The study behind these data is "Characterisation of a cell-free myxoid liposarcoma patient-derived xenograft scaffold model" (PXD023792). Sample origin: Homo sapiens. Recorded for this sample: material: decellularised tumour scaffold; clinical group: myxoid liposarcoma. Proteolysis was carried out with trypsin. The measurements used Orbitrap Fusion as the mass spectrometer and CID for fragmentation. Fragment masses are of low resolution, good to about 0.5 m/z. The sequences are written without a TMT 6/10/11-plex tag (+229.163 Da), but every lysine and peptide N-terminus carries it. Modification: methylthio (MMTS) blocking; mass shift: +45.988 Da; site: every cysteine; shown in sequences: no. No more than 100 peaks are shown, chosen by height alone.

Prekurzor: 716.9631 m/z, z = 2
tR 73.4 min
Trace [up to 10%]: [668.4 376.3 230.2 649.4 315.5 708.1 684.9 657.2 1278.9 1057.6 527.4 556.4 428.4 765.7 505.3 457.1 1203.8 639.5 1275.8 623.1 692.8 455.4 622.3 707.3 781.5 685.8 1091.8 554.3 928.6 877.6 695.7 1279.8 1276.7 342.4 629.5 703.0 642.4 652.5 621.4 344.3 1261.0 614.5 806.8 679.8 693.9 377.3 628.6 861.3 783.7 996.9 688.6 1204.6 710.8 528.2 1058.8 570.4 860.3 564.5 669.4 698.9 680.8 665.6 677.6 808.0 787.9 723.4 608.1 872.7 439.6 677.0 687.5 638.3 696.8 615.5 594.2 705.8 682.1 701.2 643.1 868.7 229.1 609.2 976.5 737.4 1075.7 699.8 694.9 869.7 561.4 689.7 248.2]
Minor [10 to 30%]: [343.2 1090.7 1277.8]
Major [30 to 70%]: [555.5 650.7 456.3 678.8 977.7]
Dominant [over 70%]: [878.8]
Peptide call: LIVPIYEK
Confidence: firm
Close rivals: none in contention
Modifications: only the fixed ones; Precursor error: +0.7 ppm; Share of listed intensity explained: 42%; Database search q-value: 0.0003; From protein: Dedicator of cytokinesis protein 11 (DOCK11, Q5JSL3); Position in protein: 1721-1728; Measured neutral mass: 1431.912 Da; Order not shown by the fragments: none
Fragment annotation:
343.2	b1
376.3	y1
377.3	y1 13C
428.4	a2
456.3	b2
457.1	b2 13C
505.3	y2
527.4	a3
555.5	b3
556.4	b3 13C
668.4	y3
669.4	y3 13C
708.1	p-H2O(2+)
765.7	b5
781.5	y4
928.6	b6
977.7	y6
1057.6	b7
1058.8	b7 13C
1090.7	y7
1091.8	y7 13C